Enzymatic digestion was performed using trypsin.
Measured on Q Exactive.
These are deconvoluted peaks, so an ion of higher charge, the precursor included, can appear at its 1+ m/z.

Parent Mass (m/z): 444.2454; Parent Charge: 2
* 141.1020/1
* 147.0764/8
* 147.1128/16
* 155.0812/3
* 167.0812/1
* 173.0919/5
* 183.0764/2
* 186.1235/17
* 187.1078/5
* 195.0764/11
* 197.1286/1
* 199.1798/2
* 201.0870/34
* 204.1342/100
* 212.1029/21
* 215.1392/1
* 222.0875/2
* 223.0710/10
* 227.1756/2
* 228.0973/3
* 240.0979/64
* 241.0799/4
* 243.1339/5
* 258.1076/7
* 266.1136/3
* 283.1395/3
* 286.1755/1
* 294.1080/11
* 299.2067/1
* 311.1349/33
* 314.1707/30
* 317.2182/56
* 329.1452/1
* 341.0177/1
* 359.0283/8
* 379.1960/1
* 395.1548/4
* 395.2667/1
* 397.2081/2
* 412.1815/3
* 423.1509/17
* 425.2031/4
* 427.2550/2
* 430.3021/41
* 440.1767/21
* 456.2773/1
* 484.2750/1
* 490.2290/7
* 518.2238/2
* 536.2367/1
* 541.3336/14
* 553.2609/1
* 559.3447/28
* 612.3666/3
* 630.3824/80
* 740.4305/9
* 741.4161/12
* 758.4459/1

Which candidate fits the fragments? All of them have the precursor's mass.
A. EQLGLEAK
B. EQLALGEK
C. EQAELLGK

It is C, EQAELLGK.

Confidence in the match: 99%
Peak identities:
ion	m/z
y1	147.1128
int(AE-CO)	173.0919
int(AE-H2O)	183.0764
y2-H2O	186.1235
y2-NH3	187.1078
int(LL-CO)	199.1798
int(AE)	201.0870
y2	204.1342
int(EL-CO)	215.1392
int(LL)	227.1756
b2-H2O	240.0979
b2-NH3	241.0799
int(EL)	243.1339
b2	258.1076
y3-H2O	299.2067
b3-H2O	311.1349
int(AEL)	314.1707
y3	317.2182
b3	329.1452
int(AELL)	427.2550
y4	430.3021
b4-H2O	440.1767
y5-H2O	541.3336
b5-H2O	553.2609
y5	559.3447
y6-H2O	612.3666
y6	630.3824
y7-H2O	740.4305
y7-NH3	741.4161
y7	758.4459